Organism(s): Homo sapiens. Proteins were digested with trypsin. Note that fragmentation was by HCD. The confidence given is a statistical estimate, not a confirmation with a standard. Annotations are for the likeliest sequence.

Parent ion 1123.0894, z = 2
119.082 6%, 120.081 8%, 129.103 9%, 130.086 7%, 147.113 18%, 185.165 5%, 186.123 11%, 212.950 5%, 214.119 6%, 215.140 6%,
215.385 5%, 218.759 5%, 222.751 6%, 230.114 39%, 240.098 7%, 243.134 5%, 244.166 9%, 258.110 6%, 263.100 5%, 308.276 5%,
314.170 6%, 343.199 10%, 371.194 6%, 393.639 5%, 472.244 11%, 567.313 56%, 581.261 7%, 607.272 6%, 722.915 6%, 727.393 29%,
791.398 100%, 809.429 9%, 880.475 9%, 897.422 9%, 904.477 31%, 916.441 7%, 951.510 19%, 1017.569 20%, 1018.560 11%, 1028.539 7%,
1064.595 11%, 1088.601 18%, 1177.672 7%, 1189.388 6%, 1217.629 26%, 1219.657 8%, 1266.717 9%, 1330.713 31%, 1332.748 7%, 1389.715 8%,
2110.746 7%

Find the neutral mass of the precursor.
2244.164 Da, from (m/z − 1.00728) × 2.

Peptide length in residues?
Length: 20 residues.

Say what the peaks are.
{"y7": 791.398, "b2": 230.114, "y8": 904.477, "y12": 1330.713, "y11": 1217.629, "y9": 1017.569, "y10": 1088.601, "y1": 147.113, "b4": 472.244, "b3": 343.199, "b8-H2O": 897.422, "y1-H2O": 129.103, "b9": 1028.539, "y1-NH3": 130.086, "y5": 581.261, "int(EQ-H2O)": 240.098, "int(QLE)": 371.194, "int(LE-CO)": 215.140, "int(IEA)": 314.170, "int(EQ)": 258.110, "int(LE)": 243.134}

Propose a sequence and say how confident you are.
* TQLEQDSIIEALLPLSM[+15.9949]EAK 0.99